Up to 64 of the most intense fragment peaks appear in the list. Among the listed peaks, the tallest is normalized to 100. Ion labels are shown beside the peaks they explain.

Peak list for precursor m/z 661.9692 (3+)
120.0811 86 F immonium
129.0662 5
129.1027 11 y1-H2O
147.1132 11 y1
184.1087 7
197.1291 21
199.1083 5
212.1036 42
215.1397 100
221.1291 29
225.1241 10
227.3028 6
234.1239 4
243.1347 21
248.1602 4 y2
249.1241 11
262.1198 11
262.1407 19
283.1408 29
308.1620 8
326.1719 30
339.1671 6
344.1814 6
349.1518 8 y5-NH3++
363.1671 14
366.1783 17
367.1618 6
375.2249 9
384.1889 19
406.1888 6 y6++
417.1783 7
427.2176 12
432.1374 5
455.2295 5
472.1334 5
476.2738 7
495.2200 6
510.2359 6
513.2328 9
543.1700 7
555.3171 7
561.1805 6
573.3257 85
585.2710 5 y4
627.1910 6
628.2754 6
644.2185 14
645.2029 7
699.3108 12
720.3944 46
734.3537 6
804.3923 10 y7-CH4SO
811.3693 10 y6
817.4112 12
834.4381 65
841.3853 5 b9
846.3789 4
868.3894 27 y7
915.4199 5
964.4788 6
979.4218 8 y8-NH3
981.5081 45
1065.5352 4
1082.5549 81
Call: AAPNPFGDAFQGPEM(+15.99)W(+3.99)TK
Certainty: 40%
Precursor neutral mass: 1982.886 Da

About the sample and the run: Sample: Arabidopsis thaliana. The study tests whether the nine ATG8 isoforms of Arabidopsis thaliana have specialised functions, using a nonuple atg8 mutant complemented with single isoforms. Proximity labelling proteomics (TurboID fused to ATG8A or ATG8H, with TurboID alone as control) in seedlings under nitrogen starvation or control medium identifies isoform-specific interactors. Recorded for this sample: strain: Col-0; material: seedlings, 7-day-old; extract: streptavidin pull-down of biotinylated proteins, on-bead trypsin digest. Protein digestion was performed with trypsin. Recorded with HCD fragmentation (instrument: Orbitrap Exploris 480).